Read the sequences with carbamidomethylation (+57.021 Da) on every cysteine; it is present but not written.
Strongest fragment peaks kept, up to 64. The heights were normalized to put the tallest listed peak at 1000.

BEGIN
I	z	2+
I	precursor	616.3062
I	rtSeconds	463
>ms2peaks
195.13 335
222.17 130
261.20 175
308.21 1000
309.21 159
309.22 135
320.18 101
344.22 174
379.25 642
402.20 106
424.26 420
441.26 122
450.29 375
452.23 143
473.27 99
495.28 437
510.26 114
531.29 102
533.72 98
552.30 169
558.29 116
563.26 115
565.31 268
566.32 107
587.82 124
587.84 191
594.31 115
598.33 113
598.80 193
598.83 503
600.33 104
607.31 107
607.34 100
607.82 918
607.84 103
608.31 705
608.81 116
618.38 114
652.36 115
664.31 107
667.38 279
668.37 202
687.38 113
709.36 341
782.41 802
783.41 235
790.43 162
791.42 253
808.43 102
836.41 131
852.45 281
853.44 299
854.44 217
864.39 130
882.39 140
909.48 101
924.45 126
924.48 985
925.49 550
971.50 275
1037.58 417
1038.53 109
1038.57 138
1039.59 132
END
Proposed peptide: GHIAADGSVYNK
How sure: 99%
Modifications: none
Elemental formula: C53H82N16O18
Calculated mass: 1230.5993 Da
Backbone bonds with an ion: 9 of 11
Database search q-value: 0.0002
From protein: Hexokinase-1 (HXK1, P04806)
Measured neutral mass: 1230.598 Da
Specificity: one end was not made by the enzyme
Order not fixed by the main ion series: G7-S8, N11-K12
What each peak is: 261.20 is y2, 424.26 is y3, 667.38 is y6, 782.41 is y7, 853.44 is y8, 924.48 is y9, 1037.58 is y10, 587.84 is y11²⁺, 195.13 is b2, 308.21 is b3, 379.25 is b4, 450.29 is b5, 565.31 is b6, 709.36 is b8, 808.43 is b9, 971.50 is b10, 836.41 is y8-NH3, 790.43 is b9-H2O, 594.31 is a7, 607.31 is p-H2O²⁺, 566.32 is b6 M+1, 783.41 is y7 M+1, 925.49 is y9 M+1, 1038.53 is y10 M+1

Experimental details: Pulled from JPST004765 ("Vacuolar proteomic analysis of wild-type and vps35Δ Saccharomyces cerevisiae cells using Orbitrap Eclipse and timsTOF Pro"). Source organism: Saccharomyces cerevisiae. The peptides result from digestion with trypsin. Fragment m/z values are accurate only to about 0.5.